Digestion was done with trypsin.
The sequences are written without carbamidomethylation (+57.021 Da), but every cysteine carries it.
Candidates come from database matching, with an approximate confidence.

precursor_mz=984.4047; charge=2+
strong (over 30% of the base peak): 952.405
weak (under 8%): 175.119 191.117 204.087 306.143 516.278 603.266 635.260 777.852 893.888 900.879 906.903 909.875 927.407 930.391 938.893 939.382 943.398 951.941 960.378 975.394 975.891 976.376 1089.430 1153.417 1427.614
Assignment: AFSYTEVEECGCM[Oxidation]GRR (confidence 90%)
Modifications: oxidation on M13 | Elemental formula: C79H122N24O29S3 | Calculated monoisotopic mass: 1966.7972 Da | Error: -1.2 ppm | Intensity explained: 74% | Bond coverage: 4 of 15 | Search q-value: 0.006 | Protein match: Mucin-5AC (MUC5AC, P98088) | Position in protein: 5603-5618 | Measured neutral mass: 1966.795 Da | Residues whose order the peaks leave open: A1-S3, Y4-E6, V7-E8, E9-R15
What each peak is: 175.12 is y(1); 191.12 is a(2); 306.14 is b(3); 635.26 is y(10)^2; 927.41 is b(8); 952.41 is p-CH4SO^2; 975.39 is p-H2O^2; 975.89 is p-NH3^2; 1153.42 is y(9)-NH3